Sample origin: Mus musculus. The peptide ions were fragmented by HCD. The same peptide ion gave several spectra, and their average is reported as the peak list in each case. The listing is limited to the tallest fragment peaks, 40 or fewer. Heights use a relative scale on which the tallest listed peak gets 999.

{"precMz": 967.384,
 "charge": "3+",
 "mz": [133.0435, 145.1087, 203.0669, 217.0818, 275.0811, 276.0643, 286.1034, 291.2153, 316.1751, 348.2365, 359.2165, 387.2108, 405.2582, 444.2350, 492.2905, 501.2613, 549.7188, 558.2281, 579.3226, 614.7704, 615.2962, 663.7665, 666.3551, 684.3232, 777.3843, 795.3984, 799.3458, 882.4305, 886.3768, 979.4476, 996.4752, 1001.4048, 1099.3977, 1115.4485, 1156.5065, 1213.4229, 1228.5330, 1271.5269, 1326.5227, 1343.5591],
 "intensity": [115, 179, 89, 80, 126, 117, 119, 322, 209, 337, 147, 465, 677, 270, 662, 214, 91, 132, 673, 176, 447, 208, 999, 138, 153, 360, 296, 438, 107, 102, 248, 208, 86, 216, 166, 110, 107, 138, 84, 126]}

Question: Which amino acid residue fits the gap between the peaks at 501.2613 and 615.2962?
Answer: A gap of 114.0349 fits asparagine (N), residue mass 114.0429.

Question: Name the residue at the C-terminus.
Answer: Residue: lysine (K).

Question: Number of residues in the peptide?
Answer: Peptide length = 27 residues.

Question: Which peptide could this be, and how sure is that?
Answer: [iTRAQ4plex]-GGGAGGNS[Phospho]DSDNIDSTDC[Carbamidomethyl]NSESSSGGK[iTRAQ4plex]
Posterior probability: 85%
Close rivals: [iTRAQ4plex]-GGGAGGNSDS[Phospho]DNIDSTDC[Carbamidomethyl]NSESSSGGK[iTRAQ4plex], probability 15%

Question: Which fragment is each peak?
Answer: 291.2153 -> y1 +K[iTRAQ4plex], 348.2365 -> y2 +G, 405.2582 -> y3 +G, 492.2905 -> y4 +S, 579.3226 -> y5 +S, 666.3551 -> y6 +S, 795.3984 -> y7 +E, 882.4305 -> y8 +S, 996.4752 -> y9 +N, 1156.5065 -> y10 +C[Carbamidomethyl], 1271.5269 -> y11 +D, 316.1751 -> b3 +[iTRAQ4plex]-GGG, 387.2108 -> b4 +A, 444.2350 -> b5 +G, 501.2613 -> b6 +G, 615.2962 -> b7 +N, 1213.4229 -> b12, 1326.5227 -> b13 +I, 777.3843 -> y7-H2O, 979.4476 -> y9-NH3, 684.3232 -> b8-H3PO4, 799.3458 -> b9-H3PO4, 886.3768 -> b10-H3PO4, 1001.4048 -> b11-H3PO4, 1115.4485 -> b12-H3PO4, 1228.5330 -> b13-H3PO4, 1343.5591 -> b14-H3PO4, 359.2165 -> a4, 203.0669 -> int. DS, 217.0818 -> int. TD, 275.0811 -> int. C[Carbamidomethyl]N, 276.0643 -> int. DC[Carbamidomethyl], 133.0435 -> C(cam) immonium, 145.1087 -> tag ion

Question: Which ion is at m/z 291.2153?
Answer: The m/z 291.2153 peak is y1, meaning the last residue (K), charge 1+.

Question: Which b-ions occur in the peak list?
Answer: b3, b4, b5, b6, b7, b12 and b13.

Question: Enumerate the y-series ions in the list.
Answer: y1, y2, y3, y4, y5, y6, y7, y8, y9, y10 and y11.